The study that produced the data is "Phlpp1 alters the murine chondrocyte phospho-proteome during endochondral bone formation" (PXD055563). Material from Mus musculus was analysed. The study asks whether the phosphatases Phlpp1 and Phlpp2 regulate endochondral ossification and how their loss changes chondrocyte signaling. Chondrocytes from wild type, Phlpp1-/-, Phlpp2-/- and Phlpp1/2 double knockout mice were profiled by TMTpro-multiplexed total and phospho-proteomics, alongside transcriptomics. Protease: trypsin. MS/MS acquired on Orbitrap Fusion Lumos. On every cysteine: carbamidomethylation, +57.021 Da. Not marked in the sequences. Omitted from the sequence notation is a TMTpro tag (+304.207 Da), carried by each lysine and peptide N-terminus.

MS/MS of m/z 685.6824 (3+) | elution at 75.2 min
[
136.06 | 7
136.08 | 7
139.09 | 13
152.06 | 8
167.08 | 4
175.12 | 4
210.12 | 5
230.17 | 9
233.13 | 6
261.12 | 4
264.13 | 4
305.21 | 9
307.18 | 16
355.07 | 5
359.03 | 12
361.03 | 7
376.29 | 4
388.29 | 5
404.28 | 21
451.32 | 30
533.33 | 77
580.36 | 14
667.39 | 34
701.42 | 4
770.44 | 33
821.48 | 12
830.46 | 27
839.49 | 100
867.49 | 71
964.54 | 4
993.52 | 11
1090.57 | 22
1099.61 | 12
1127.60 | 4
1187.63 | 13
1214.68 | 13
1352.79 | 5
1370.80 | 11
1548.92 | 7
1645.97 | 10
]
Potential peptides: {"VEPAS(+79.97)PPYYSEK": "99%"}
Mods: phosphorylation on S5; Molecular formula: C79[13C]14H142N15[15N]4O30P; Matched intensity: 59%; Bonds covered: 10 of 11; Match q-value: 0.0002; Taxon: Mus musculus; Order not shown by the fragments: P3-A4
Annotated peaks:
b2+	533.33
b6-H3PO4+	867.49
y3+	667.39
b5-H3PO4+	770.44
y1+	451.32
y4+	830.46
y6+	1090.57
b1+	404.28
y2+	580.36
y7+	1187.63
y5+	993.52
intact tag	305.21
imm(Y)	136.08
internal PY-CO	233.13
b4+	701.42
b8-H3PO4+	1127.60
b7-H3PO4+	964.54
a1+	376.29
internal PY	261.12